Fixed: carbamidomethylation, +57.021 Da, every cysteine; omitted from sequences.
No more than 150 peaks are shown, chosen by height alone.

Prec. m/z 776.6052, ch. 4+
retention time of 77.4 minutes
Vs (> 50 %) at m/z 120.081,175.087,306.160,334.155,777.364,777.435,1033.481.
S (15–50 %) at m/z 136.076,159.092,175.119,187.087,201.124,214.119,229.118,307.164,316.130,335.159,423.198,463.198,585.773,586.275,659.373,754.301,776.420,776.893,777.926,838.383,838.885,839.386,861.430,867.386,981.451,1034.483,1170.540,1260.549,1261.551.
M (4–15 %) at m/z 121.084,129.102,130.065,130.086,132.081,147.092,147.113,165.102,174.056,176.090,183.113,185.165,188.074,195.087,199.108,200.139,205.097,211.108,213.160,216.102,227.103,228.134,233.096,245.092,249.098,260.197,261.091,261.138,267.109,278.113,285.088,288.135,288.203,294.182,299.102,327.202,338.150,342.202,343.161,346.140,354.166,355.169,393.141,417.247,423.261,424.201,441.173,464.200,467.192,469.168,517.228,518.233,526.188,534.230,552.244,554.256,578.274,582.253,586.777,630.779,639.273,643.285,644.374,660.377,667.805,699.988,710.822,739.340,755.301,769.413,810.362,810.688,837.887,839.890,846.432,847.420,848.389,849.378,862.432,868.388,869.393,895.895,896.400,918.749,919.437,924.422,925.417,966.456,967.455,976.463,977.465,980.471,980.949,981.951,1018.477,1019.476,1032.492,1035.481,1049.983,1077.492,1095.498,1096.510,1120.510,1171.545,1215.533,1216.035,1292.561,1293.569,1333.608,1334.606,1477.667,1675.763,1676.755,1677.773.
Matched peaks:
y1 175.119
y3 417.247
y5 659.373
y7 861.430
y8 976.463
y9 1033.481
y10 1170.540
y10++ 585.773
y11 1333.608
y12++ 710.822
y13 1477.667
y15 1675.763
y15++ 838.383
y16++ 895.895
y18++ 980.949
y19+++ 699.988
y22+++ 810.362
b2 334.155
b3 463.198
a2 306.160
int IS-H2O 183.113
int VI-CO 185.165
int HG 195.087
int PT 199.108
int IS 201.124
int EV-H2O 211.108
int VI 213.160
int EV 229.118
int EH-H2O 249.098
int EH 267.109
int WE-CO 288.135
int WE 316.130
int EVI 342.202
int PTGS 343.161
int HGID 423.198
int SDEH 469.168
int PTGSYH 643.285
immonium F 120.081
immonium Y 136.076
immonium W 159.092
immonium F iso1 121.084
a2 iso1 307.164
b2 iso1 335.159
int HGID iso1 424.201
b3 iso1 464.200
y10++ iso1 586.275
y10++ iso2 586.777
y5 iso1 660.377
y15++ iso1 838.885
y15++ iso2 839.386
y15++ iso3 839.890
y7 iso1 862.432
y16++ iso1 896.400
y8 iso1 977.465
y18++ iso1 981.451
y18++ iso2 981.951
y9 iso1 1034.483
y9 iso2 1035.481
y10 iso1 1171.545
y11 iso1 1334.606
y15 iso1 1676.755
First choice: FWEVISDEHGIDPTGSYHGDSDLQ[Deamidated]LER, probability 99%
Mods: deamidation on Q24 | Molecular formula: C136H195N35O49 | Theoretical neutral mass: 3102.3843 Da | Intensity explained: 52% | Backbone bonds with an ion: 17 of 26 | Order not shown by the fragments: F1-W2, V4-I5, S6-E8, G10-I11, P13-T14, S21-D22, L23-Q24, L25-E26

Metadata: Material from Homo sapiens was analysed. Sample conditions: clinical group: histologically normal; time: fetal; material: brain; extract: basic reversed-phase peptide fractionation; method: basic reversed-phase fractionation, LTQ Orbitrap Elite; fraction: 08. Digestion was done with trypsin. Which fragmentation method? HCD.